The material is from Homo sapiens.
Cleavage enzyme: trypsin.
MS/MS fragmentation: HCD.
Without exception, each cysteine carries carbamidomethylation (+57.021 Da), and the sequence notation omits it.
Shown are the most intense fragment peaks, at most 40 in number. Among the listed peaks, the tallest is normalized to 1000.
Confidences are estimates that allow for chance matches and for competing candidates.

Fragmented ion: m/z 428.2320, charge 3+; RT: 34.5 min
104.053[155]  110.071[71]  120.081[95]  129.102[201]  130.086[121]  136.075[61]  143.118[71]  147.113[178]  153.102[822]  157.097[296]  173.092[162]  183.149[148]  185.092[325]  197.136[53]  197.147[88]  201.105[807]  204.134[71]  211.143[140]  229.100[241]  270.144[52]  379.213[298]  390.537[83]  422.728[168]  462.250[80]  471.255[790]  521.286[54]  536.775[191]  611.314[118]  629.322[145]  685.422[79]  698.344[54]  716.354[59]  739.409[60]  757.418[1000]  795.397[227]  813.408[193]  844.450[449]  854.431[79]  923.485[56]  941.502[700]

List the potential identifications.
LPMPSPERLDK
Certainty: 0.99
Also possible: none found

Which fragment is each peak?
104.05 → imm M
129.10 → y1-H2O
130.09 → y1-NH3
147.11 → y1
157.10 → int(PS-CO)
183.15 → a2
185.09 → int(PS)
201.11 → int(PM-CO)
211.14 → b2
229.10 → int(PM)
379.21 → y6²⁺
390.54 → y10³⁺
422.73 → y7²⁺
462.25 → y8-H2O²⁺
471.26 → y8²⁺
536.78 → y9²⁺
611.31 → int(PERLD)
739.41 → y6-H2O
757.42 → y6
844.45 → y7
923.49 → y8-H2O
941.50 → y8